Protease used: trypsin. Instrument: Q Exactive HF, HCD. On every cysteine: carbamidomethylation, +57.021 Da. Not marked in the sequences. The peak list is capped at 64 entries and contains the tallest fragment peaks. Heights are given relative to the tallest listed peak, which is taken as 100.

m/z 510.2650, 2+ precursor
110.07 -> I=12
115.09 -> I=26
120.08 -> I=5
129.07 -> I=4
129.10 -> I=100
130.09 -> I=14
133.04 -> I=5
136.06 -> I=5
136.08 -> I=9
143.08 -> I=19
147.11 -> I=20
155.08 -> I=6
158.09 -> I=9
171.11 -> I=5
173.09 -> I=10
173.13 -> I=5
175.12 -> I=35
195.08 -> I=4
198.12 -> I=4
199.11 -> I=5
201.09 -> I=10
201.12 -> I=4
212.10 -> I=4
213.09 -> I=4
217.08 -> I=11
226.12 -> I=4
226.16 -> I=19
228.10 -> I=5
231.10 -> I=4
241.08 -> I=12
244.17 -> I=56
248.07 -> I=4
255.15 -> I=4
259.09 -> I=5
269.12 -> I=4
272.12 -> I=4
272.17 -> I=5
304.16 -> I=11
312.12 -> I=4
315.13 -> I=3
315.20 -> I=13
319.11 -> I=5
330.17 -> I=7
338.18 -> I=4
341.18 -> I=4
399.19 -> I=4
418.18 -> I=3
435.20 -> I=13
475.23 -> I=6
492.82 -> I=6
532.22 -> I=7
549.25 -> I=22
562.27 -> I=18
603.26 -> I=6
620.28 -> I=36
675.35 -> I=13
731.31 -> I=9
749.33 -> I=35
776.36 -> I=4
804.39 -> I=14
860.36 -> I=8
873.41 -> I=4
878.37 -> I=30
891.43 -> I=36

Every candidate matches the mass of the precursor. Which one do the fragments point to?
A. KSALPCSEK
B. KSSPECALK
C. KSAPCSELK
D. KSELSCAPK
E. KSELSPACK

Candidate D, KSELSCAPK. The b and y ion matches total 5 for A, 4 for B, 4 for C, 11 for D and 8 for E.

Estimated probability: 99%
Fragment annotation: y1 147.11, y2 244.17, y3 315.20, y4 475.23, y5 562.27, y6 675.35, y6^2 338.18, y7 804.39, y8 891.43, b7 776.36, b8 873.41, y1-H2O 129.10, y1-NH3 130.09, y2-H2O 226.16, b2-H2O 198.12, b2-NH3 199.11, internal-SCA 319.11, internal-SEL 330.17, imm. C(cam) 133.04
Likely interfering peptide: AAEEANMER (2+), giving b2 143.08, y1 175.12, b3 272.12, y2 304.16, y3 435.20, y4 549.25, y5 620.28, y6 749.33, y7 878.37